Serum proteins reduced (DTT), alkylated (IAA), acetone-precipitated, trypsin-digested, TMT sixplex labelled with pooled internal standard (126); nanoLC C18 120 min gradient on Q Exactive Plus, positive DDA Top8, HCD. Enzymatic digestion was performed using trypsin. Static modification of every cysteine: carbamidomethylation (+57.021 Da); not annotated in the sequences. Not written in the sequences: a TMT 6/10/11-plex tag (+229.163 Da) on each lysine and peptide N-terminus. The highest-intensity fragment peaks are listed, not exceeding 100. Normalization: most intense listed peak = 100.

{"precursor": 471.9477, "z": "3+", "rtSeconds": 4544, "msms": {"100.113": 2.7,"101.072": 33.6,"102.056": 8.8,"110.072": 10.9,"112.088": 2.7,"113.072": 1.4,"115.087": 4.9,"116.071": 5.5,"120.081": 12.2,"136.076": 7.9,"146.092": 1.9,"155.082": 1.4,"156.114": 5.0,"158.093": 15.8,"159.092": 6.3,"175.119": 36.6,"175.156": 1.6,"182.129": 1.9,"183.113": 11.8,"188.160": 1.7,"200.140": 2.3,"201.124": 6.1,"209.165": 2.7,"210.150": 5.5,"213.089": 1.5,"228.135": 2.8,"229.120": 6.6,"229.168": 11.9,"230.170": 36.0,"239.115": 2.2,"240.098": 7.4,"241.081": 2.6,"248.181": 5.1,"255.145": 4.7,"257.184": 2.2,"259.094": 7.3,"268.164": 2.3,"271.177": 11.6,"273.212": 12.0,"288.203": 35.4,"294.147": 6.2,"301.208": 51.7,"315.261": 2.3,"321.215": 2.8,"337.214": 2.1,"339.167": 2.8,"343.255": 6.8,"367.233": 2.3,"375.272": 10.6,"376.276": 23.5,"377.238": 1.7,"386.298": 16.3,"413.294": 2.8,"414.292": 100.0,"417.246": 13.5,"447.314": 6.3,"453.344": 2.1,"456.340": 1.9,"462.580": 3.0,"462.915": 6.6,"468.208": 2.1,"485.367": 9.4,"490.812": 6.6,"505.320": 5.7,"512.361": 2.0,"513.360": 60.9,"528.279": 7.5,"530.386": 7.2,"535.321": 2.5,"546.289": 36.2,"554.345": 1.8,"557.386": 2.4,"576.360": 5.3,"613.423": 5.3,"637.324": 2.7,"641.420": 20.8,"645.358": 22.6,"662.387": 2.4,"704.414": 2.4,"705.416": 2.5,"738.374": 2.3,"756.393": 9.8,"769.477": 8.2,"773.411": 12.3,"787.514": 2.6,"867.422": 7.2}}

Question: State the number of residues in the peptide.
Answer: Peptide length = 10 residues.

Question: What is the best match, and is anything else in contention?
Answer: ALVQQVEELR [secure]

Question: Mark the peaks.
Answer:
101.072: imm Q
102.056: imm E
112.088: imm R-NH3
158.093: y(1)-NH3+
175.119: y(1)+
200.140: internal-VQ-CO
201.124: internal-VE-CO
228.135: internal-VQ
229.120: internal-VE
230.170: tag ion
241.081: internal-EE-H2O
259.094: internal-EE
271.177: y(2)-NH3+
273.212: a(1)+
288.203: y(2)+
301.208: b(1)+
386.298: a(2)+
414.292: b(2)+
417.246: y(3)+
485.367: a(3)+
513.360: b(3)+
528.279: y(4)-H2O+
546.289: y(4)+
613.423: a(4)+
641.420: b(4)+
645.358: y(5)+
756.393: y(6)-NH3+
769.477: b(5)+
773.411: y(6)+